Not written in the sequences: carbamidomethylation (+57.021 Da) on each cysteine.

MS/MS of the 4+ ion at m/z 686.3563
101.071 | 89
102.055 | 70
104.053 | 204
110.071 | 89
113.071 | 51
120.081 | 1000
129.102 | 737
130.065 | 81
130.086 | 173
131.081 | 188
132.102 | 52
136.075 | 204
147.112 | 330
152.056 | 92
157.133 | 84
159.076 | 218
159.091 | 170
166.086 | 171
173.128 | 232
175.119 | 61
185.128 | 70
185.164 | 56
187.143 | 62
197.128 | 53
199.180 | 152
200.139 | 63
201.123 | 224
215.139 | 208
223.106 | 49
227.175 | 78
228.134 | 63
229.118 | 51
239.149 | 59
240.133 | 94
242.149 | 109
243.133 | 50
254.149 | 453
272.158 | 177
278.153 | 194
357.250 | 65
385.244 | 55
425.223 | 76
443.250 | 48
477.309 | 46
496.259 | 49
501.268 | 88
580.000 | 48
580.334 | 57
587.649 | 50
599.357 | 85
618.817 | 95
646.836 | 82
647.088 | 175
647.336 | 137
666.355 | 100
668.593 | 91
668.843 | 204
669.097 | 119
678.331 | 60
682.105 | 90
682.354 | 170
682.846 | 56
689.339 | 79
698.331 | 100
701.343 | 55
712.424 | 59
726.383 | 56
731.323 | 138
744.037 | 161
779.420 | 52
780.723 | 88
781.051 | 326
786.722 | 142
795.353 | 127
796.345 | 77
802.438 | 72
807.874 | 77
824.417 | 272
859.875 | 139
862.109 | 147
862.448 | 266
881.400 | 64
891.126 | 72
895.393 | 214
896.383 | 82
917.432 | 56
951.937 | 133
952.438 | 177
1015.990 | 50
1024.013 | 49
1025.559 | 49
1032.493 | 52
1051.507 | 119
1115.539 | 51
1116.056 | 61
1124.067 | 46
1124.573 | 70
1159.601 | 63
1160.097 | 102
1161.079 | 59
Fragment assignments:
147.112: y1 +K
278.153: y2 +M
425.223: y3 +F
496.259: y4 +A
698.331: y6 +MA
731.323: y12^2
795.353: y13^2 +Q
859.875: y14^2 +E
895.393: y15^2 +A
951.937: y16^2 +L
1015.990: y17^2 +K
1051.507: y18^2 +A
701.343: y18^3
1115.539: y19^2 +K
744.037: y19^3
786.722: y20^3 +Q
824.417: y21^3 +I
862.109: y22^3 +L
646.836: y22^4
891.126: y23^3 +S
668.593: y23^4
159.076: b2 +AS
272.158: b3 +L
385.244: b4 +I
712.424: b7 +QKA
477.309: b9^2 +KL
682.354: b18^3
1124.067: b20^2 +MA
1159.601: b21^2 +A
129.102: y1-H2O
130.086: y1-NH3
796.345: y7-NH3
254.149: b3-H2O
131.081: a2
357.250: a4
682.105: precursor-NH3^4
157.133: int LA-CO
173.128: int SL-CO
185.128: int LA
199.180: int LI-CO
200.139: int KA
201.123: int SL
227.175: int LI
242.149: int IQ
101.071: immonium Q
102.055: immonium E
104.053: immonium M
120.081: immonium F
136.075: immonium Y
647.088: y22^4 isotope
647.336: y22^4 2nd isotope
668.843: y23^4 isotope
669.097: y23^4 2nd isotope
862.448: y22^3 isotope
952.438: y16^2 isotope
1124.573: b20^2 isotope
1160.097: b21^2 isotope
Sequence: ASLIQKAKLAEQAERYEDMAAFMK
Match confidence: 0.99
Other possibilities: none found
Formula: C120H196N32O37S2; Matched intensity: 73%; Bond coverage: 17 of 23; Precursor neutral mass: 2741.396 Da; Order not fixed by the main ion series: A13-D18, M19-A20

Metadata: Sampled organism(s): Homo sapiens. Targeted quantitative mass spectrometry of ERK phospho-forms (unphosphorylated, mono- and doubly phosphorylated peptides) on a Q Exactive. The protease here was trypsin. Frag. method: HCD.